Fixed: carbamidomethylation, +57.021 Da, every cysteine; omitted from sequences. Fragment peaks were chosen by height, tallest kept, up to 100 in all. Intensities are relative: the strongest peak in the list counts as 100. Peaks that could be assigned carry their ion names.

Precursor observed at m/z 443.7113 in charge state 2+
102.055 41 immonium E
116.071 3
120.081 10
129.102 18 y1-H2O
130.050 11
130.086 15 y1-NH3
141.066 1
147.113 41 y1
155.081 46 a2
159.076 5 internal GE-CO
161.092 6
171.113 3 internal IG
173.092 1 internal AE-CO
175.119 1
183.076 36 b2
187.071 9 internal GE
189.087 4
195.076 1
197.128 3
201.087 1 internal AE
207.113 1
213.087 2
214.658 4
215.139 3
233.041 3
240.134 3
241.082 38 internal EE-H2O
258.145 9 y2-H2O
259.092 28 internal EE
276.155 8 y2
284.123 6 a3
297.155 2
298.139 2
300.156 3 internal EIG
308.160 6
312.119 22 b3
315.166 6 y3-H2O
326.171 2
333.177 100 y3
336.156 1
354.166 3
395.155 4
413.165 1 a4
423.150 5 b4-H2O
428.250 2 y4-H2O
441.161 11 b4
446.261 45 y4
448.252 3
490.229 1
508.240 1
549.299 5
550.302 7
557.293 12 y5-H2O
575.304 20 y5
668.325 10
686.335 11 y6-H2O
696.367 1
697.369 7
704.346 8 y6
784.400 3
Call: [Gln->pyro-Glu]-QAEEIGEK (confident)
Molecular formula: C37H59N9O16; Calculated monoisotopic mass: 885.4080 Da; Precursor error: +0.1 ppm; Intensity explained: 83%; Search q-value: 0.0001; Protein's organism: Mus musculus; Residues whose order the peaks leave open: Q1-A2

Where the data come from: Material from Mus musculus was analysed. Conditions of this sample: strain: mHippoE-2; material: hippocampal cell line lysate; extract: RNA pulldown, streptavidin-agarose, biotin elution. Protein digestion was performed with trypsin. The instrument used was Q Exactive HF.